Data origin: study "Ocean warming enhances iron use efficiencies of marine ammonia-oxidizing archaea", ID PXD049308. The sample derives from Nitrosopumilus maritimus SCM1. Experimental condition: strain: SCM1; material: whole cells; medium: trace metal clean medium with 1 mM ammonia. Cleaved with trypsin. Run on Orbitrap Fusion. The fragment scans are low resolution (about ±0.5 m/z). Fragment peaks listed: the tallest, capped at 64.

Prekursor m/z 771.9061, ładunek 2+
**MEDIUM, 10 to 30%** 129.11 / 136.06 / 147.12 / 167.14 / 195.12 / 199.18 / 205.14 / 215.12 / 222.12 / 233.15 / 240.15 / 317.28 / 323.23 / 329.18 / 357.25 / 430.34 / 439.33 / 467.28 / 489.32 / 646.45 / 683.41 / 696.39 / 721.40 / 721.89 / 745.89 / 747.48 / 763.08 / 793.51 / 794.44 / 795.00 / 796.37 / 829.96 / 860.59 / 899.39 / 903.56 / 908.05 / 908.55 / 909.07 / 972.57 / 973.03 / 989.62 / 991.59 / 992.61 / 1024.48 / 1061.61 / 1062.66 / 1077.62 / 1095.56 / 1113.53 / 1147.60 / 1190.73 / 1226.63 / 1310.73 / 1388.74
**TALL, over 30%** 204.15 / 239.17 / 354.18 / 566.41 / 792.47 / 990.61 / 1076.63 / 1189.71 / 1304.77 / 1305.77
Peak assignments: 147.12 is y1 +K | 204.15 is y2 +G | 317.28 is y3 +I | 430.34 is y4 +L | 646.45 is y6 +SE | 747.48 is y7 +T | 860.59 is y8 +L | 989.62 is y9 +E | 1076.63 is y10 +S | 1189.71 is y11 +I | 1304.77 is y12 +D | 721.40 is y13²⁺ +H | 239.17 is b2 +TH | 354.18 is b3 +D | 467.28 is b4 +I | 683.41 is b6 +SE | 796.37 is b7 +L | 1113.53 is b10 +TSE | 1226.63 is b11 +L | 129.11 is y1-H2O | 972.57 is y9-NH3 | 1095.56 is b10-H2O | 439.33 is a4 | 763.08 is precursor-H2O²⁺ | 1077.62 is y10 iso1 | 1190.73 is y11 iso1 | 1305.77 is y12 iso1
Best candidate: THDISELTSELIGK
Match confidence: 0.99
Runners-up: none close
Chemical formula: C66H111N17O25; Monoisotopic mass: 1541.7937 Da; Precursor error: +2.6 ppm; Intensity explained: 53%; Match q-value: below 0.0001; Protein match: Aspartate--tRNA ligase (aspS, A9A4I4); Position in protein: 6-19; Taxon: Nitrosopumilus maritimus; Neutral mass: 1541.798 Da; Residues whose order the peaks leave open: S9-E10